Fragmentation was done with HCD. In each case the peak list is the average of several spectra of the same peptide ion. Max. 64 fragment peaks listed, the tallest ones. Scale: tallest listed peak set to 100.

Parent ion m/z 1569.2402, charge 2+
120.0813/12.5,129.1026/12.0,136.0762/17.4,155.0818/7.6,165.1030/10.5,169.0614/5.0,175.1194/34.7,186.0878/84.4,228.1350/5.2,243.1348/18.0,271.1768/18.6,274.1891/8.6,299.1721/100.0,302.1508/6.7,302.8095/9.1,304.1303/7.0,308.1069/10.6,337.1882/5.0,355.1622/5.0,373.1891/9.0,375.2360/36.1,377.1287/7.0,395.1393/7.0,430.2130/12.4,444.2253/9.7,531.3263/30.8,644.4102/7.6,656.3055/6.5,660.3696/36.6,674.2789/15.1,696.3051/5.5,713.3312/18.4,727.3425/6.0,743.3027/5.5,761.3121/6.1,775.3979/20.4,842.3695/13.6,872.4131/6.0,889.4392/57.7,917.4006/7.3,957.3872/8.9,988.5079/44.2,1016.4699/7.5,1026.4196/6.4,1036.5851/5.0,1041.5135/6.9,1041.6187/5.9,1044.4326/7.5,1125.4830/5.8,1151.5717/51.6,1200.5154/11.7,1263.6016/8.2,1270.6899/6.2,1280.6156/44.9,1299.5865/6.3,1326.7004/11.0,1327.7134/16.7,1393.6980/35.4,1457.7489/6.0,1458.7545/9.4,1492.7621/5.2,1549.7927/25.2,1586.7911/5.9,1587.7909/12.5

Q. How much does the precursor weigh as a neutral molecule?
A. 3136.466 Da. Working: subtract the proton mass 1.00728 from the m/z, then multiply by 2.

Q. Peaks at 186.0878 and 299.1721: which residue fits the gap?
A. Delta = 113.0843; match: leucine or isoleucine (L/I) (residue mass 113.0841).

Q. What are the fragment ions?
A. 120.0813 is Imm-F; 136.0762 is Imm-Y; 155.0818 is internal PG; 169.0614 is b2-NH3; 175.1194 is y1; 186.0878 is b2; 228.1350 is internal NI; 243.1348 is internal LE; 271.1768 is a3; 274.1891 is y2; 299.1721 is b3; 375.2360 is y3; 430.2130 is b4; 531.3263 is y5; 660.3696 is y6; 696.3051 is b7-NH3; 713.3312 is b7; 775.3979 is y7; 872.4131 is y8-NH3; 889.4392 is y8; 988.5079 is y9; 1151.5717 is y10; 1280.6156 is y11; 1393.6980 is y12; 1492.7621 is y13; 1549.7927 is y14

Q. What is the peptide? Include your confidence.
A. {"ANIMPGEP(ox)GFAADDSVGVLEYVNDEGVTVR": 0.95}